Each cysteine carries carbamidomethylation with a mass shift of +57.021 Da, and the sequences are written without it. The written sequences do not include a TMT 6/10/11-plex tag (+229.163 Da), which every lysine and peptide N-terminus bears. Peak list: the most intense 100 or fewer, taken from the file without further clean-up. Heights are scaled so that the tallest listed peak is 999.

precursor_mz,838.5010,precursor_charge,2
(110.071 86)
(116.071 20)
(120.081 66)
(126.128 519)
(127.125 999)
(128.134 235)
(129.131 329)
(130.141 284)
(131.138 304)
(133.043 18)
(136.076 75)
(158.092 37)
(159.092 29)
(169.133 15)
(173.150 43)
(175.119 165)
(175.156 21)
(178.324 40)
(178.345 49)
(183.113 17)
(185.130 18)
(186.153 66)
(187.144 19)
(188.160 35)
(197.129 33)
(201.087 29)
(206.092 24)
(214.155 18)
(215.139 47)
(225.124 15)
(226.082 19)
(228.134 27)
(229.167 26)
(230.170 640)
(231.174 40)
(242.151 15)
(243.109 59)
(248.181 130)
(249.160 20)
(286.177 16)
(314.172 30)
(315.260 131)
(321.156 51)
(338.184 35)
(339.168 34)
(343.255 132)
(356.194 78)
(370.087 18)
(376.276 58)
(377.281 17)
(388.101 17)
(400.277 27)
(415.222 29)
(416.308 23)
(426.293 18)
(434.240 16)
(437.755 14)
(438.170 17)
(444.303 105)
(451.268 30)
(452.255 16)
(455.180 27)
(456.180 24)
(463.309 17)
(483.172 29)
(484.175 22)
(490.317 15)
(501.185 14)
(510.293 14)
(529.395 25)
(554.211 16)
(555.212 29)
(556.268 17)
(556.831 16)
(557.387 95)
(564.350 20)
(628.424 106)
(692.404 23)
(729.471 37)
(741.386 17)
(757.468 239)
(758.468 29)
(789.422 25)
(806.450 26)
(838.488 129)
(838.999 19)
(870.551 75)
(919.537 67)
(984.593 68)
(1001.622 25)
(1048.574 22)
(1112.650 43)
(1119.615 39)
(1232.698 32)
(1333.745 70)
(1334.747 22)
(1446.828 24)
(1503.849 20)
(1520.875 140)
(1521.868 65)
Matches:
#1 LTLAELNQILYR, near certain, 99%
Molecular formula: C74[13C]4H131N18[15N]O21; Mass error: +0.2 ppm; Matched intensity: 78%; Bond coverage: 11 of 11; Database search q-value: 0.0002; From protein: Glycogen debranching enzyme (AGL, P35573); Precursor neutral mass: 1674.987 Da
Labelled peaks: 126.13 reporter ion, 127.13 reporter ion, 128.13 reporter ion, 129.13 reporter ion, 130.14 reporter ion, 131.14 reporter ion, 136.08 Y immonium, 158.09 y1-NH3, 175.12 y1, 185.13 internal LA, 187.14 internal TL-CO, 197.13 internal TL-H2O, 201.09 internal AE, 214.16 internal QI-CO, 215.14 internal TL, 228.13 internal LN, 230.17 intact tag, 231.17 intact tag M+1, 242.15 internal QI, 243.11 internal NQ, 286.18 internal TLA, 314.17 internal LAE, 315.26 a1, 321.16 y2-NH3, 338.18 y2, 343.26 b1, 356.19 internal LNQ, 415.22 internal TLAE, 416.31 a2, 426.29 b2-H2O, 434.24 y3-NH3, 444.30 b2, 451.27 y3, 529.40 a3, 557.39 b3, 564.35 y4, 628.42 b4, 692.40 y5, 729.47 a5, 757.47 b5, 758.47 b5 M+1, 789.42 y6-NH3, 806.45 y6, 870.55 b6, 919.54 y7, 984.59 b7, 1048.57 y8, 1112.65 b8, 1119.62 y9, 1232.70 y10, 1333.75 y11, 1334.75 y11 M+1

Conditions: Species sampled: Homo sapiens. The digestion used trypsin. Mass spectrometer TripleTOF 5600, fragmentation HCD.